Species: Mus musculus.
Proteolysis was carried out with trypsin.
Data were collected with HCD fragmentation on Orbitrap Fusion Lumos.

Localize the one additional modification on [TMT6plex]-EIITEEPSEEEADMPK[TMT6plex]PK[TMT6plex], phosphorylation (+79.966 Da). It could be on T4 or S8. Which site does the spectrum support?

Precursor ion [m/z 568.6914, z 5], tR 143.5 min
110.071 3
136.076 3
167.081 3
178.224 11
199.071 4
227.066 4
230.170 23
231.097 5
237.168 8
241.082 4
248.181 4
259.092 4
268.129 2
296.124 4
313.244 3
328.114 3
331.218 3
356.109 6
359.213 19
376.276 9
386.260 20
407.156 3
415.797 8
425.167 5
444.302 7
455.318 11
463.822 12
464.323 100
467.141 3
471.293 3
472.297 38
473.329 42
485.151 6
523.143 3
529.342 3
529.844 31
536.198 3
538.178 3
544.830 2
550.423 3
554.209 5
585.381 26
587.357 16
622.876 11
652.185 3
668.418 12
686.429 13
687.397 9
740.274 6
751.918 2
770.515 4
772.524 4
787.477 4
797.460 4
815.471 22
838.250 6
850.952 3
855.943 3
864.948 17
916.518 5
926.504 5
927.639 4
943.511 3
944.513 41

The evidence from b(4) at 686.429, b(5) at 815.471 and b(6) at 944.513 fits S8 and not T4. The site turns out to be S8: [TMT6plex]-EIITEEPS[Phospho]EEEADMPK[TMT6plex]PK[TMT6plex].

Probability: 99%
Ions assigned:
230.17: tag ion
231.10: int TE
237.17: y(2) 2+
241.08: int EE-H2O
259.09: int EE
331.22: a(1)
359.21: b(1)
376.28: y(1)
415.80: y(3) 2+
444.30: a(2)
455.32: y(2)-H2O
464.32: y(4) 2+
472.30: b(2)
473.33: y(2)
523.14: int EEPS[Phospho]
529.84: y(5) 2+
585.38: b(3)
587.36: y(6) 2+
622.88: y(7) 2+
652.19: int PS[Phospho]EEE
668.42: b(4)-H2O
686.43: b(4)
687.40: y(8) 2+
751.92: y(9) 2+
787.48: a(5)
797.46: b(5)-H2O
815.47: b(5)
850.95: y(11)-H3PO4 2+
916.52: a(6)
926.50: b(6)-H2O
927.64: y(4)
944.51: b(6)